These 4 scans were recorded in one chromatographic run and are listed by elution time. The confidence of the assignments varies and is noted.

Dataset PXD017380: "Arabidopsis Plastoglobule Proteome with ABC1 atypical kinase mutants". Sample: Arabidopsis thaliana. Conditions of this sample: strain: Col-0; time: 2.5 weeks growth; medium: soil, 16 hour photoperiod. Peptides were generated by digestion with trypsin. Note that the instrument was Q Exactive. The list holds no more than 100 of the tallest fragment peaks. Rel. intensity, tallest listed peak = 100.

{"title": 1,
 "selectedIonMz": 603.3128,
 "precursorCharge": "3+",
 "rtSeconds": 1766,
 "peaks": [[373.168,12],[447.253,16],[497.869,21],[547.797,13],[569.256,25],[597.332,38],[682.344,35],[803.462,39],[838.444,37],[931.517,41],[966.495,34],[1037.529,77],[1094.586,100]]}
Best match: NQADSVVYQTEK(+57.02)QLK
Confidence in the match: very low, 30%
Peak identities:
ion	m/z
y8++	547.797
y9++	597.332
y6	803.462
y14-H2O++	838.444
y7	931.517
y8	1094.586

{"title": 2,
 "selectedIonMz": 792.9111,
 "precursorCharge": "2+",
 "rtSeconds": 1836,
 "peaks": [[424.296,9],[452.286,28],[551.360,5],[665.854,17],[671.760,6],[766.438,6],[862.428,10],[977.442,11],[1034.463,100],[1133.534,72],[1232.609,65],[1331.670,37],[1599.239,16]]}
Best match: PGVVVVGDAEGSEELK
Confidence in the match: high, 90%
Mods: none
Molecular formula: C68H113N17O26
Peak identities:
ion	m/z
a5	424.296
b5	452.286
b6	551.360
y8	862.428
y9	977.442
y10	1034.463
y11	1133.534
y12	1232.609
y13	1331.670

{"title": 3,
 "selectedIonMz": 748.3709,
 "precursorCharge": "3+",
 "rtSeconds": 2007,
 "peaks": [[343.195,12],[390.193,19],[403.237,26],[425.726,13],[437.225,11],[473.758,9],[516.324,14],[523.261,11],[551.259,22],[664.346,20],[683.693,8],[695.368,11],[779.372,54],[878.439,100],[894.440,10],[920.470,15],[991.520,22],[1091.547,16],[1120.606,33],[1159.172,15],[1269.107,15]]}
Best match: KPNYPEQSSYGIVM(+15.99)AADSIR via the M+1 peak
Confidence in the match: low, 60%
Peak identities:
ion	m/z
y7++	390.193
y7	779.372
y8	878.439
y9	991.520

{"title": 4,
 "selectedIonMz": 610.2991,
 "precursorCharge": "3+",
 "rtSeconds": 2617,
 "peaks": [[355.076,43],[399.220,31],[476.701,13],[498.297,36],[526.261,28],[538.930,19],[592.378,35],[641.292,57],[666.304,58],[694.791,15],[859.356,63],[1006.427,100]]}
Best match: ADVLVPDIFW(+31.99)DYTSR
Confidence in the match: low, 40%
Peak identities:
ion	m/z
b4	399.220
b5	498.297
y4	526.261
y5	641.292
y10++	666.304
y6	859.356
y7	1006.427